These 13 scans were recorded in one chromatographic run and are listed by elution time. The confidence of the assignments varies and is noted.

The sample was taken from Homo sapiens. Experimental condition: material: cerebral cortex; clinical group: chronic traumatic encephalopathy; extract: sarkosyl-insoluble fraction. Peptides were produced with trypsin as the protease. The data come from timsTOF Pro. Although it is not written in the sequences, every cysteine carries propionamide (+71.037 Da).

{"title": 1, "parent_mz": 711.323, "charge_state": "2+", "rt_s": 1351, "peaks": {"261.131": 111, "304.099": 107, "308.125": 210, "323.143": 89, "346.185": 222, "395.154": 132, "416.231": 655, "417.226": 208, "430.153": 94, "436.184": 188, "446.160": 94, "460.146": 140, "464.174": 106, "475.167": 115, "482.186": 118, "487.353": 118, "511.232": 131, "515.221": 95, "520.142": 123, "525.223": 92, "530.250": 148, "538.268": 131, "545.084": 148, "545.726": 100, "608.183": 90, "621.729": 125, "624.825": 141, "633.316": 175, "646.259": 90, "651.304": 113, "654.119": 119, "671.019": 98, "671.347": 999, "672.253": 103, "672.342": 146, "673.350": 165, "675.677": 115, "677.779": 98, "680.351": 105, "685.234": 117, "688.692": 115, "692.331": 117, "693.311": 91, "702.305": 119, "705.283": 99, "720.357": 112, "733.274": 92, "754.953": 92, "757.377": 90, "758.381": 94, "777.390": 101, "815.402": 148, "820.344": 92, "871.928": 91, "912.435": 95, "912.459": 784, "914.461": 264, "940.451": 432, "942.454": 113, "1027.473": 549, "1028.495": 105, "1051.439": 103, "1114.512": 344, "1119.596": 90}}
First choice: no peptide assigned

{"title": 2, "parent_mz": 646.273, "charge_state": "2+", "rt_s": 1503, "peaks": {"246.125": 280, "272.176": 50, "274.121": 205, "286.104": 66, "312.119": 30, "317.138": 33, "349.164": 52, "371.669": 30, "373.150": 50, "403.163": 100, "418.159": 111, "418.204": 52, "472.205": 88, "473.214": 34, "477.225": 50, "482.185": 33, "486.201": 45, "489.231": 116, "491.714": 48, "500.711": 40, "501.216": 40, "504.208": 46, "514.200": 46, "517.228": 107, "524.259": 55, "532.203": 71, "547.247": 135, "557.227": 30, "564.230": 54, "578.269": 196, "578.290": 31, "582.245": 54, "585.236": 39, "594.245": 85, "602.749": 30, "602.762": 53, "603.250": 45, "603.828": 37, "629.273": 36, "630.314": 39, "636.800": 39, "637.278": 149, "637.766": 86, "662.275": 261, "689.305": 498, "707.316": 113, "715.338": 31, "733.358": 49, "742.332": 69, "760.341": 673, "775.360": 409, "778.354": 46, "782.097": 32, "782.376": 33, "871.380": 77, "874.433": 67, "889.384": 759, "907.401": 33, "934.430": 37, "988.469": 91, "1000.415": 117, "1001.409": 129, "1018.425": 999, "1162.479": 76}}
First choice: SWEEAE[-18.0106]TQCR
Confidence in the match: 90%
Backbone bonds with an ion: 8 of 9; Species: Homo sapiens
Fragment assignments:
1018.425: y8
889.384: y7
760.341: y6
689.305: y5
246.125: a2
274.121: b2
578.269: y4
637.278: precursor-H2O++
1001.409: y8-NH3
1000.415: y8-H2O
403.163: b3
637.766: precursor-NH3++
594.245: y9-NH3++
871.380: y7-H2O
532.203: b4
742.332: y6-H2O
602.762: y9++
349.164: y2
477.225: y3
504.208: a4
514.200: b4-H2O
603.250: b5
500.711: y8-H2O++
501.216: y8-H2O++ isotope
585.236: b5-H2O
371.669: y6-H2O++
312.119: int EAE[-18.0106]

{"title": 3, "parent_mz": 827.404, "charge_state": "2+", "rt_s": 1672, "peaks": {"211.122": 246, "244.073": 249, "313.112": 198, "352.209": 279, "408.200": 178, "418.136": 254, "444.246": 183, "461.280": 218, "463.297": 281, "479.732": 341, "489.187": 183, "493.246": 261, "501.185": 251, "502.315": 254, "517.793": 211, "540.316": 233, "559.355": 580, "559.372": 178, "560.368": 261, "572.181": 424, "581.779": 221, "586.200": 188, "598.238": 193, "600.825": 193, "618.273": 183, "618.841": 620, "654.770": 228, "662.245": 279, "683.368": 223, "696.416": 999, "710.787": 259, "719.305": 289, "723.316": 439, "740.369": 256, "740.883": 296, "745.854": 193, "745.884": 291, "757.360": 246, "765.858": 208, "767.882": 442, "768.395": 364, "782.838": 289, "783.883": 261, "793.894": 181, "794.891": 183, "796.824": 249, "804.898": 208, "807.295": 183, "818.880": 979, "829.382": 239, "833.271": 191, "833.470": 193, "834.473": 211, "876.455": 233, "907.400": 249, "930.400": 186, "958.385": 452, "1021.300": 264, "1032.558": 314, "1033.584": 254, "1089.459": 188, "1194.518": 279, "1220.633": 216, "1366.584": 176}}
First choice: CNEGFAQHHVATIR
Confidence in the match: 99%
Backbone bonds with an ion: 9 of 13; Species: Homo sapiens
Fragment assignments:
696.416: y6
818.880: precursor-NH3++
618.841: y11++
559.355: y5
958.385: b8
1032.558: y9
1194.518: b10
740.369: y13++
418.136: b3
683.368: y12++
833.470: y7
1366.584: b12

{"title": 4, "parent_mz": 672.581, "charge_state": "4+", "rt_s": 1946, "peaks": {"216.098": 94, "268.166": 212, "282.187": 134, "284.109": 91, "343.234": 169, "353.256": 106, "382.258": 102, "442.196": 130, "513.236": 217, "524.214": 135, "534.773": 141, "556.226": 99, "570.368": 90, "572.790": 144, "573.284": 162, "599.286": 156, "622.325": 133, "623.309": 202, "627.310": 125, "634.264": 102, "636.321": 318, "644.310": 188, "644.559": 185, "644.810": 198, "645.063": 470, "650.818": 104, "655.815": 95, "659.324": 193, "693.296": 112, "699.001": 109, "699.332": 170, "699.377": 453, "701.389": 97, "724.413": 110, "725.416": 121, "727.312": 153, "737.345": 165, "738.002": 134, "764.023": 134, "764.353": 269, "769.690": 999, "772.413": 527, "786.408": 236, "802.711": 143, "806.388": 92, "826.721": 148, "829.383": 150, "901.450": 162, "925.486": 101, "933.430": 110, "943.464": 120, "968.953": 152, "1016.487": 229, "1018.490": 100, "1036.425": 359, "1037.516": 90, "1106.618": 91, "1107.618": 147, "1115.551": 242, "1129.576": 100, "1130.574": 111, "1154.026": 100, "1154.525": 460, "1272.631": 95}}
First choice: IPAVPN[+0.9840]GTAAHGEAEPHGGHSGPELQR
Confidence in the match: 85%
Backbone bonds with an ion: 12 of 26; Species: Homo sapiens
Fragment assignments:
769.690: y23+++
699.377: y6
636.321: y12++
786.408: y7
268.166: int PAV
644.810: b14++ isotope
644.310: b14++
699.332: y21+++ isotope
737.345: y22+++
968.953: y19++
829.383: y16++
802.711: y24+++
282.187: b3
442.196: int PN[+0.9840]GTA
627.310: y12-H2O++
933.430: y18++
699.001: y21+++
1154.026: y23++
1037.516: y10

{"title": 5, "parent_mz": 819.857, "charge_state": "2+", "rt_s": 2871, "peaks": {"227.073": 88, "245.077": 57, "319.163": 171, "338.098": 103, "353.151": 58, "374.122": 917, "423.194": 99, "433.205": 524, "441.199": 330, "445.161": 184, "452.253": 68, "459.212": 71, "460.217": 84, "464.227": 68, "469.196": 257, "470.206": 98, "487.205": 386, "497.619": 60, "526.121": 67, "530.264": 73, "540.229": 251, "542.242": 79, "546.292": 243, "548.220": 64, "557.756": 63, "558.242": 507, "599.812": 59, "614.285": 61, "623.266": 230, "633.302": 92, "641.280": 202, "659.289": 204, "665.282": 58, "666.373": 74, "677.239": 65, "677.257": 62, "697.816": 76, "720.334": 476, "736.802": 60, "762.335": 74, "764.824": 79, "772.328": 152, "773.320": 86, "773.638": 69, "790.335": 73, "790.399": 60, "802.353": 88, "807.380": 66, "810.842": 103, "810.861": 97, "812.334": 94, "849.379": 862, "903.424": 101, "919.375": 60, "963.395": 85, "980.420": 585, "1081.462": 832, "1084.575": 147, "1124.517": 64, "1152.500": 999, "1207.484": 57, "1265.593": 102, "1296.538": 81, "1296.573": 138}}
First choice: EDEIATMECINN[+0.9840]GK
Confidence in the match: 95%
Backbone bonds with an ion: 10 of 13; Species: Homo sapiens
Fragment assignments:
1152.500: y10
374.122: b3
849.379: y7
1081.462: y9
980.420: y8
433.205: y4
558.242: b5
720.334: y6
487.205: b4
469.196: b4-H2O
540.229: b5-H2O
546.292: y5
659.289: b6
641.280: b6-H2O
319.163: y3
772.328: b7-H2O
810.842: precursor-H2O++
1265.593: y11
633.302: y11++
963.395: y8-NH3
697.816: y12++
762.335: a7
790.335: b7
459.212: a4
548.220: int MECI
919.375: b8
245.077: b2

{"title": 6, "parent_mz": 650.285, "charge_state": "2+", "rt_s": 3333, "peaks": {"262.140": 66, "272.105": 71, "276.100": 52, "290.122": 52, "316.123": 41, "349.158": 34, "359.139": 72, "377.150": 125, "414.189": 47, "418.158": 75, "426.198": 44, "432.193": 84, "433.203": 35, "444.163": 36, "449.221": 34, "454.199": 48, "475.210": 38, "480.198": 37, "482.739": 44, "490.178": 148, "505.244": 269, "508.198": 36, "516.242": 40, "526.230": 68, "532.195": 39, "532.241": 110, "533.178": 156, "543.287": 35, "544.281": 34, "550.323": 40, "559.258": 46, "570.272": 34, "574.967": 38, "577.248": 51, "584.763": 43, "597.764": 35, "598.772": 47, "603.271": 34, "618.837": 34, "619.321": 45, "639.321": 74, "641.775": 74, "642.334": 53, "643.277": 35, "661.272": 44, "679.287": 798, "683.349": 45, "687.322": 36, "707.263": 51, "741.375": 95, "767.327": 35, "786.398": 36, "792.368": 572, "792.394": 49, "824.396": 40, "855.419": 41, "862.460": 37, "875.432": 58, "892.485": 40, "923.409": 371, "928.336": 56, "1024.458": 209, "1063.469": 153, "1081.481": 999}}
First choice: SMGTMICGWDK
Confidence in the match: 99%
Backbone bonds with an ion: 7 of 10; Species: Homo sapiens
Fragment assignments:
1081.481: y9
679.287: y5
792.368: y6
923.409: y7
505.244: y4
1024.458: y8
533.178: int CGWD
1063.469: y9-H2O
490.178: b5-H2O
377.150: b4
532.241: y9-H2O++
641.775: precursor-NH3++
359.139: b4-H2O
262.140: y2
276.100: b3
661.272: y5-H2O
480.198: a5
508.198: b5
597.764: y10-H2O++
603.271: b6-H2O

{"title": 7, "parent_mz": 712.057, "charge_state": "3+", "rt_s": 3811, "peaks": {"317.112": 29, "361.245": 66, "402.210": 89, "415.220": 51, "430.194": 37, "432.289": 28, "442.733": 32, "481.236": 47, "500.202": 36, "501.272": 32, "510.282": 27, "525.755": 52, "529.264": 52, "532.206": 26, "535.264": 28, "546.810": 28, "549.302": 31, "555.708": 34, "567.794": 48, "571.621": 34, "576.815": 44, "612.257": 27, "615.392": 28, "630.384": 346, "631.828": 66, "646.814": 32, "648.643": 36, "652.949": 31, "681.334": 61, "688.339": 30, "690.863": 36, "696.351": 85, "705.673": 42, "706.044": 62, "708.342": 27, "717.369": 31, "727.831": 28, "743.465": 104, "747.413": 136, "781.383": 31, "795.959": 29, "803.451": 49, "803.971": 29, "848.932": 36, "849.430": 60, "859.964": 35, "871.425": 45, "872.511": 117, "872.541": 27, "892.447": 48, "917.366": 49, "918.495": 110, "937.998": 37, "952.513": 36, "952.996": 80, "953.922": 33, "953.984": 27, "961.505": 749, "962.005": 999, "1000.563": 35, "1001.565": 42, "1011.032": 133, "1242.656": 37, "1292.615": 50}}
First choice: LVSN[+0.9840]NILHNQQELPTALTK
Confidence in the match: 75%
Alternative assignments: LVSNN[+0.9840]ILHNQQELPTALTK (confidence 20%)
Species: Homo sapiens
Fragment assignments, assuming the first:
962.005: y17++ isotope
961.505: y17++
630.384: y6
1011.032: y18++
872.511: y8
743.465: y7
696.351: b12++
952.996: y17-NH3++
361.245: y3
631.828: b11++
706.044: precursor-H2O+++
529.264: b5
415.220: b4
803.451: y14++
567.794: b10++
1001.565: y9 isotope
1242.656: y11
430.194: int SN[+0.9840]NI
952.513: y17-H2O++
1000.563: y9
317.112: int SN[+0.9840]N
432.289: y4

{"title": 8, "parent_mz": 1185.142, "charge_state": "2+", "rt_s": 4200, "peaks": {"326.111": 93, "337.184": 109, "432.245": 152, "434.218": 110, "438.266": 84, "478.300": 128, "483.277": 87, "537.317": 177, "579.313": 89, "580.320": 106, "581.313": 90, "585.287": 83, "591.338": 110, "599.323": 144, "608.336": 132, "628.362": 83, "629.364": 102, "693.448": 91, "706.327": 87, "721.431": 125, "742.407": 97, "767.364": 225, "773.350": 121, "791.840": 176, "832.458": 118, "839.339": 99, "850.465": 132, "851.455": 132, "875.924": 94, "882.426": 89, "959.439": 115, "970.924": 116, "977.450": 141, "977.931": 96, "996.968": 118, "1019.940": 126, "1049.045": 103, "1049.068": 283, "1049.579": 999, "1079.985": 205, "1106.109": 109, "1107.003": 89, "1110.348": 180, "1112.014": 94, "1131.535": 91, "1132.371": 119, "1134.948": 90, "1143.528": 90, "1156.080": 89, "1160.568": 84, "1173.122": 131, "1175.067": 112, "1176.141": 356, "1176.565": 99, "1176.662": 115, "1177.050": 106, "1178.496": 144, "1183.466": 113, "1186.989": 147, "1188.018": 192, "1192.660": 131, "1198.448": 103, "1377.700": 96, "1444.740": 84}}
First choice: GTLPPAALEPQTTVIHNPVDGIK picked at isotope +1
Confidence in the match: 65%
Alternative assignments: GTLPPAALEPQ[+0.9840]TTVIHNPVDGIK (confidence 15%)
Species: Homo sapiens
Fragment assignments, assuming the first:
1049.579: y20++ isotope
1176.141: precursor-NH3++
1049.068: y20++
432.245: y4
608.336: b7
850.465: b9
1192.660: y11
721.431: b8
832.458: b9-H2O
629.364: y6 isotope
742.407: y7
628.362: y6

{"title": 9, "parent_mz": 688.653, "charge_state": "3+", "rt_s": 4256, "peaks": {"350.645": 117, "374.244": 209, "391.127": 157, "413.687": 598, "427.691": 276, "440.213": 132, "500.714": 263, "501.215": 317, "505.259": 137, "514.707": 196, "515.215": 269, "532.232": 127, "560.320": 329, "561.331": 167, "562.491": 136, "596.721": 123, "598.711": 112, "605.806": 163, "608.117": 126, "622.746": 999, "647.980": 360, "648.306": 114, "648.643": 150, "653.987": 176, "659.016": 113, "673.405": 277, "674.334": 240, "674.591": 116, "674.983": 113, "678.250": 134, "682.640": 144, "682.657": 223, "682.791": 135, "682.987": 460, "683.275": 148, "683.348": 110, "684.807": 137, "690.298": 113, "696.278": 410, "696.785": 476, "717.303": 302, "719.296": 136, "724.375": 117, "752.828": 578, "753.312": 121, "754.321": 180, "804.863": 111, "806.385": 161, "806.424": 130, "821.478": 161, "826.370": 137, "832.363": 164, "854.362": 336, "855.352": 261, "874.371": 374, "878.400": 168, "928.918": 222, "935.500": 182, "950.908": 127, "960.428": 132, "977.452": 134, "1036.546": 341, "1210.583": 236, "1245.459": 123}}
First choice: unidentified

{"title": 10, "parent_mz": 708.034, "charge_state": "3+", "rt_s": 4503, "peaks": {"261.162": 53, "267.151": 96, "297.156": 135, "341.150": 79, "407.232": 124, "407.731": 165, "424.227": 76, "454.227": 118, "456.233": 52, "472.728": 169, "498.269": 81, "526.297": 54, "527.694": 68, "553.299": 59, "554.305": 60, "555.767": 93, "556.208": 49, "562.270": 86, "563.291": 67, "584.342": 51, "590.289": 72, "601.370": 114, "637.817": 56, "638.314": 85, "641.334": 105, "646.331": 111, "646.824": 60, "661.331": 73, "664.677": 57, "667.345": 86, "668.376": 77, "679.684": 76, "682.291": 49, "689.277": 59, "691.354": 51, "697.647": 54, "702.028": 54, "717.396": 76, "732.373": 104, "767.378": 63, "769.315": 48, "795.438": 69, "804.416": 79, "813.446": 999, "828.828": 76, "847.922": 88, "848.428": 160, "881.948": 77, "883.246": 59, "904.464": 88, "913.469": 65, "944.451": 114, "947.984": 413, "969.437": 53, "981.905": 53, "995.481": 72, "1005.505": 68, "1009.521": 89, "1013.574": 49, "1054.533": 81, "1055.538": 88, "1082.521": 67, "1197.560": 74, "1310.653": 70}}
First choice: NLSLSGHVGFD[-18.0106]SLPDQLVNK
Confidence in the match: 25%
Alternative assignments: NLSLSGHVGFDS[-18.0106]LPDQLVNK (confidence 5%)
Fragment assignments, assuming the first:
813.446: y7
947.984: y18++
848.428: b9-NH3
297.156: b3-H2O
407.232: y7++
601.370: y5
646.331: b13-H2O++
904.464: y17++
847.922: y16++
667.345: int PDQLVN
804.416: y15++
341.150: int PDQ
881.948: b17++
424.227: b9-H2O++
995.481: b10-NH3
795.438: y7-H2O
767.378: y14-NH3++
646.824: b13-NH3++
553.299: int PDQLV
702.028: precursor-H2O+++
584.342: y5-NH3
691.354: b7-H2O
1013.574: y9

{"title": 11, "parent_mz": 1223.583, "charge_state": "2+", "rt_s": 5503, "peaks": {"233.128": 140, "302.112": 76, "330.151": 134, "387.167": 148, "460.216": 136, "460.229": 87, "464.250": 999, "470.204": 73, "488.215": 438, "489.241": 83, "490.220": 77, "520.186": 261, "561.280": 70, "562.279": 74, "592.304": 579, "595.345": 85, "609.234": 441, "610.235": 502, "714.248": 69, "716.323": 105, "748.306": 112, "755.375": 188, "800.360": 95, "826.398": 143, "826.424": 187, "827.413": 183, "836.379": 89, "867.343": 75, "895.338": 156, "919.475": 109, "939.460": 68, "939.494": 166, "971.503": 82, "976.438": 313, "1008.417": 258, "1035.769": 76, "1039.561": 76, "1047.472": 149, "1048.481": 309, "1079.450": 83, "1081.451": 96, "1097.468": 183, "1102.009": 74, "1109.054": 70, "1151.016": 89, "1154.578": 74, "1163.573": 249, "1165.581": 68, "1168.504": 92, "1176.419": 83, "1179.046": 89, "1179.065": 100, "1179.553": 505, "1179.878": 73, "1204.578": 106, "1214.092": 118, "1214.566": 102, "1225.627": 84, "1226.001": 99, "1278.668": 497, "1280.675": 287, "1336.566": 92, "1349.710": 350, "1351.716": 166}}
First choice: [+27.9949]-TFCGTPDYIAPEIIAYQPYGK
Confidence in the match: 35%
Fragment assignments:
464.250: y4
592.304: y5
1278.668: y11
609.234: b5
1349.710: y12
755.375: y6
1097.468: b9
939.494: y8
826.398: y7
460.216: int AYQP
919.475: y16++
1214.566: precursor-H2O++
1168.504: b10
1079.450: b9-H2O

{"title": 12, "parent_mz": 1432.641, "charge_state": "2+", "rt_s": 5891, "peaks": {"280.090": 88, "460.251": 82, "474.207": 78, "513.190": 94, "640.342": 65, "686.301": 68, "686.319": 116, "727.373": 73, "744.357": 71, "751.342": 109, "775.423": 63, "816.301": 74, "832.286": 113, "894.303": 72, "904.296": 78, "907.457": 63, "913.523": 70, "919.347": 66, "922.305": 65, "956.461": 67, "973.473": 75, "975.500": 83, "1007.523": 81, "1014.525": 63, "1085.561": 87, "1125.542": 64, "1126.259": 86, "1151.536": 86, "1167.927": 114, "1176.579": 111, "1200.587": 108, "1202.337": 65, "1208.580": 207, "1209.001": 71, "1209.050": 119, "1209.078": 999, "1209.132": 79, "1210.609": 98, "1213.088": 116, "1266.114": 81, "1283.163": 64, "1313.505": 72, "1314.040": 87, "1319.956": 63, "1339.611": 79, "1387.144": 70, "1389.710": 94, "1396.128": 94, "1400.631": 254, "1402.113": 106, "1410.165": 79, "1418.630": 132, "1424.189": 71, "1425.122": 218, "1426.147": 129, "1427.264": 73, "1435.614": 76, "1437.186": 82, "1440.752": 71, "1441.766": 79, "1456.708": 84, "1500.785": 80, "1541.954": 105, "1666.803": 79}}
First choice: [+27.9949]-MCDP[+15.9949]GMTAFEPEALGNLVEGLDFHR
Confidence in the match: 25%
Alternative assignments: [+27.9949]-MCDPGM[+15.9949]TAFEPEALGNLVEGLDFHR (confidence 15%)
Fragment assignments, assuming the first:
1208.580: y22++
1085.561: y9
1007.523: y18++
1266.114: y23++
1441.766: y13 isotope
904.296: b8-H2O
1440.752: y13
922.305: b8

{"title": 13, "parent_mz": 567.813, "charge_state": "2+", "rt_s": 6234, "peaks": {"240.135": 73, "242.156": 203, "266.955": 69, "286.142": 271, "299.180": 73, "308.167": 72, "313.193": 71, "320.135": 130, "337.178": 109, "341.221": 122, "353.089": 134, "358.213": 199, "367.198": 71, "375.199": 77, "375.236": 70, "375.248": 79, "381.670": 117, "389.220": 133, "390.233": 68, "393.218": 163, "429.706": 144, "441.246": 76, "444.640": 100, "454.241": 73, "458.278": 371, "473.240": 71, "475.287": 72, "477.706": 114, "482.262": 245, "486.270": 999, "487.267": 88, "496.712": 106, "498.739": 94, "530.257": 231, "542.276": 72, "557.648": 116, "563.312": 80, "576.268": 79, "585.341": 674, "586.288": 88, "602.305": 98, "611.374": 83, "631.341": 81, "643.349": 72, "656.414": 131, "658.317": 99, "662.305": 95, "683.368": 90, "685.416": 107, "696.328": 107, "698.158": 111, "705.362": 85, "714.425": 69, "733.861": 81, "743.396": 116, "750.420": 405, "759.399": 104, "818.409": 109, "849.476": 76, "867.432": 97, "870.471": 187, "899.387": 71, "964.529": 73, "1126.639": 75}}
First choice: DGIVPFLQVF
Confidence in the match: 99%
Backbone bonds with an ion: 5 of 9
Fragment assignments:
750.420: y6
286.142: b3
482.262: b5
870.471: b8
393.218: y3
849.476: y7
367.198: b4-H2O